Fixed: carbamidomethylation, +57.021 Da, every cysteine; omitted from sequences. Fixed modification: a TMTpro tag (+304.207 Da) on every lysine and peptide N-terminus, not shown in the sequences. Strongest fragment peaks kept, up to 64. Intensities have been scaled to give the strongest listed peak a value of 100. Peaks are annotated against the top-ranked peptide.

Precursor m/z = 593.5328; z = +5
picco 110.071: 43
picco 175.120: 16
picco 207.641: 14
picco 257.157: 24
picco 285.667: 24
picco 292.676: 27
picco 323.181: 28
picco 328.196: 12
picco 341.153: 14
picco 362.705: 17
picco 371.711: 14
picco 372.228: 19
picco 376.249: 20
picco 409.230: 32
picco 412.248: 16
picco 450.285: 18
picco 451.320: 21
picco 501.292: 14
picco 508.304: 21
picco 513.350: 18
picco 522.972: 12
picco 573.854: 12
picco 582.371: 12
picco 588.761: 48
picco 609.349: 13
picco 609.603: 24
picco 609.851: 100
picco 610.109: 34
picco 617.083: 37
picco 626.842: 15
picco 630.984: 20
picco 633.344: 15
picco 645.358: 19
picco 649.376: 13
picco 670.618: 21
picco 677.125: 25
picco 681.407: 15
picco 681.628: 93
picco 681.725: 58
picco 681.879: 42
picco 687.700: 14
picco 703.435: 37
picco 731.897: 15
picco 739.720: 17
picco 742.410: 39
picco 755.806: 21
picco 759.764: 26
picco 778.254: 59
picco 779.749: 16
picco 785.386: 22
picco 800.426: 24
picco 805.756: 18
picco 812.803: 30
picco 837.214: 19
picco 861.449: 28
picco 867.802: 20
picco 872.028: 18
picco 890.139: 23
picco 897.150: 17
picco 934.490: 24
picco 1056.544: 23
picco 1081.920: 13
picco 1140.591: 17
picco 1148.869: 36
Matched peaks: y(1) 175.120, y(3) 409.230, y(4) 508.304, y(5) 645.358, y(5)++ 323.181, b(1) 376.249, b(2)++ 257.157, b(3)++ 292.676, b(4)++ 328.196, b(5) 742.410, b(5)++ 371.711, b(5)-H2O++ 362.705, b(6)-H2O++ 412.248, b(10)-H2O++ 649.376, imm H 110.071
Best match: AHAASVFLTLLHFDSPPIPHVPHR
P(correct): 0.90
Modifications: only the fixed ones
Theoretical neutral mass: 2962.6255 Da
Mass error: +0.7 ppm
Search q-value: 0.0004
Organism: Homo sapiens
Stretches of unproven order: V6-P19, P22-H23

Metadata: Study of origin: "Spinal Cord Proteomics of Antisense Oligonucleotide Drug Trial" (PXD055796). This one is from Homo sapiens. Sample conditions: run type: fraction series; material: spinal cord tissue; extract: high-pH reversed-phase peptide fraction; fraction: 55. Protease for the digest: trypsin. Mass spectrometer: Orbitrap Astral. Fragmentation method: HCD.